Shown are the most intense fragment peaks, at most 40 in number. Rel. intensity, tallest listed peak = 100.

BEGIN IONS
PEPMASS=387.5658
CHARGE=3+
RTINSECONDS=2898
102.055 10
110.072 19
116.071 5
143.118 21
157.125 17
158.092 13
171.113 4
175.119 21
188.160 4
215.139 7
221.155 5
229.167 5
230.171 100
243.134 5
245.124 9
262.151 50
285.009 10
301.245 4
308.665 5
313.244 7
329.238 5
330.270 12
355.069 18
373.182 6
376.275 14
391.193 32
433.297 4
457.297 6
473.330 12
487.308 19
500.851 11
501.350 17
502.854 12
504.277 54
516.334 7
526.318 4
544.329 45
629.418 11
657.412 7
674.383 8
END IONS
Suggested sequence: K(+229.16)EGILESR
Confidence: strong, 95%
Mods: a TMT 6/10/11-plex tag on K1 | Calculated mass: 1159.6764 Da | Error: -0.7 ppm | From protein: Complement C3 (C3, A0A8C0NYP3) | Residues: 476-483 | Taxon: Canis lupus | Measured neutral mass: 1159.676 Da | Order not fixed by the main ion series: K1-E2
Fragment matches: E immonium (102.055), int GI-CO (143.118), y1-NH3 (158.092), int GI (171.113), y1 (175.119), int LE-CO (215.139), intact tag (230.171), int LE (243.134), y2-NH3 (245.124), y2 (262.151), a1 (330.270), y3-H2O (373.182), y3 (391.193), b2 (487.308), y4 (504.277), a3 (516.334), b3-H2O (526.318), b3 (544.329), a4 (629.418), b4 (657.412), y6 (674.383)

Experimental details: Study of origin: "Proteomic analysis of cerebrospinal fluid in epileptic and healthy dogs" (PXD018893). The sample was sourced from Canis lupus familiaris. Sample details: material: cerebrospinal fluid. The peptides come from proteins digested with trypsin. Mass spectrometer used: Q Exactive Plus.